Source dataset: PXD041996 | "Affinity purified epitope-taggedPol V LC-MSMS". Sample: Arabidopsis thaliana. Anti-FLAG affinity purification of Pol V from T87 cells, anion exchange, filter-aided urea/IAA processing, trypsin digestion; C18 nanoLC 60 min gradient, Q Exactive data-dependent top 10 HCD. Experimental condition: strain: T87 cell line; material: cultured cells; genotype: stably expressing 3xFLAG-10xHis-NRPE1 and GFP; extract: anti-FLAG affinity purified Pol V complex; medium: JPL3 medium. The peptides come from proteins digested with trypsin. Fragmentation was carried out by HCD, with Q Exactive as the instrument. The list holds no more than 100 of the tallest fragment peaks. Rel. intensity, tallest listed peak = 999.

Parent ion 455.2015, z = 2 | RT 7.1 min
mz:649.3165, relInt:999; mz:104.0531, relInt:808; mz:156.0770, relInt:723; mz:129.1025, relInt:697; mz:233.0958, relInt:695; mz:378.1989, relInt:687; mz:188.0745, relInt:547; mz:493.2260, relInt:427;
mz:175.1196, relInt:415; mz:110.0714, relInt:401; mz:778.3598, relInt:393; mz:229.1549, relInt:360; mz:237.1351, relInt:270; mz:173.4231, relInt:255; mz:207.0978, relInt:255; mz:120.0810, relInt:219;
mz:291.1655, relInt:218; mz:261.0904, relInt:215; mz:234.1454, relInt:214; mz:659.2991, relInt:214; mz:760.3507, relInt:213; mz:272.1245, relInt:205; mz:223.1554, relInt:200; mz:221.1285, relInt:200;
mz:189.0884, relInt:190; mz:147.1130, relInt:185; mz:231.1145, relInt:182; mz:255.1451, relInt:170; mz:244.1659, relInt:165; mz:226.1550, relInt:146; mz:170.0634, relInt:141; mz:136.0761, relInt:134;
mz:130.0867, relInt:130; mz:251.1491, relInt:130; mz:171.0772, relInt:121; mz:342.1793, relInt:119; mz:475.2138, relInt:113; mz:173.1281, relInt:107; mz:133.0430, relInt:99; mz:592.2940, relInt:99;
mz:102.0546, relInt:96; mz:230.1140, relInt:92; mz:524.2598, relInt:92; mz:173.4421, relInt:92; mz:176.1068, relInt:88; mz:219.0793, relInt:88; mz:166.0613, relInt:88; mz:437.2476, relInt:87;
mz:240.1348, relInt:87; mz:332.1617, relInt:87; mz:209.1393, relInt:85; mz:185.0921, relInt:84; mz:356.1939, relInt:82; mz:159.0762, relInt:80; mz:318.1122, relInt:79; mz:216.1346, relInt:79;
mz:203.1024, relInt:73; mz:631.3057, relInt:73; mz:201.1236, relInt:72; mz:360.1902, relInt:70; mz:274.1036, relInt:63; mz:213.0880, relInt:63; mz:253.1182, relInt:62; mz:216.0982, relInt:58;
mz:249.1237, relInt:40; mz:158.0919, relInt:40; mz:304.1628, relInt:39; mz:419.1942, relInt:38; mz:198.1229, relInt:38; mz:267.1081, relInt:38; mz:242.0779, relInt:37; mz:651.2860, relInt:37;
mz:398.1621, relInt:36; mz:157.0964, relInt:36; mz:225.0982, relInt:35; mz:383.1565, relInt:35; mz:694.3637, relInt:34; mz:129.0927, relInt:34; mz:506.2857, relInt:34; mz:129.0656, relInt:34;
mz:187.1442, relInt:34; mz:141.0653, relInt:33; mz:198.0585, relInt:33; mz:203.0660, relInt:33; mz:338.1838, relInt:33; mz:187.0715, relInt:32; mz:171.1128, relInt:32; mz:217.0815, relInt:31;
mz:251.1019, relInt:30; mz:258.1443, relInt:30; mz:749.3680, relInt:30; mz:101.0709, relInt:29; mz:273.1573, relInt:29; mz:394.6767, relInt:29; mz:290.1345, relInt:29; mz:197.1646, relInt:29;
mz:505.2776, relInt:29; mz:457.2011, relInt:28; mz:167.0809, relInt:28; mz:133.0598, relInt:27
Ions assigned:
147.1130 y1 +K
234.1454 y2 +S
291.1655 y3 +G
378.1989 y4 +S
493.2260 y5 +D
592.2940 y6 +V
649.3165 y7 +G
778.3598 y8 +E
261.0904 b2 +ME
318.1122 b3 +G
129.1025 y1-H2O
130.0867 y1-NH3
216.1346 y2-H2O
273.1573 y3-H2O
360.1902 y4-H2O
475.2138 y5-H2O
631.3057 y7-H2O
760.3507 y8-H2O
233.0958 a2
272.1245 GVD internal
102.0546 E immonium
104.0531 M immonium
First choice: MEGVDSGSK (prob. 90%)
Calculated mass: 908.3909 Da
Precursor mass error: -2.7 ppm
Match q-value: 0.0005
From protein: EP1-like glycoprotein 3 (At1g78850, Q9ZVA4)
Location: 248-256
Cleavage: one end was not made by the enzyme
Residues whose order the peaks leave open: none